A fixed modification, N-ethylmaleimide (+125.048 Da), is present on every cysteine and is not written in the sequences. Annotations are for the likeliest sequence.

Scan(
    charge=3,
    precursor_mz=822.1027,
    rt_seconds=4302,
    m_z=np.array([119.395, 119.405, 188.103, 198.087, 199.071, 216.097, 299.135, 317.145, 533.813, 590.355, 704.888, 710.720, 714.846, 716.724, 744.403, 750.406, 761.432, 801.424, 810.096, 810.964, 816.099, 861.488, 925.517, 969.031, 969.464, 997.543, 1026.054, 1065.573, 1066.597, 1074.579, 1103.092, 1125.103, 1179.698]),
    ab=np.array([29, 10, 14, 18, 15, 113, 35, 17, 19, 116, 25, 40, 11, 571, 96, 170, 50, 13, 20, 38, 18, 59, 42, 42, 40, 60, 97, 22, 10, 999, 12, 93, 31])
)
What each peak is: a2+ 188.103 | b2-H2O+ 198.087 | b2-NH3+ 199.071 | b2+ 216.097 | b3-H2O+ 299.135 | b3+ 317.145 | y9++ 533.813 | y10++ 590.355 | y12++ 704.888 | y20+++ 716.724 | y21+++ 750.406 | y13++ 761.432 | y14++ 810.964 | prec-H2O+++ 816.099 | y15++ 861.488 | y16++ 925.517 | y17++ 969.031 | y18++ 997.543 | y19++ 1026.054 | y20-H2O++ 1065.573 | y20++ 1074.579 | y21++ 1125.103 | y10+ 1179.698
Candidate: NTTPGGSQTVINDIPMRPLPLSR
Probability correct: 0.99
Modified residues: none; Elemental formula: C105H178N32O34S; Monoisotopic mass: 2463.2904 Da; Intensity explained: 90%; Precursor neutral mass: 2463.286 Da; Order taken from the database: N1-T2, N12-D13, P15-R23

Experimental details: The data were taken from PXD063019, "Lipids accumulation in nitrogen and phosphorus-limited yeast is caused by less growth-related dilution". Species in the dataset: Yarrowia lipolytica and Rhodotorula toruloides. Experimental condition: strain: IFO0880; material: cells; method: label-free data-dependent acquisition, Orbitrap Fusion Lumos. Protease for the digest: trypsin. Frag. method: HCD.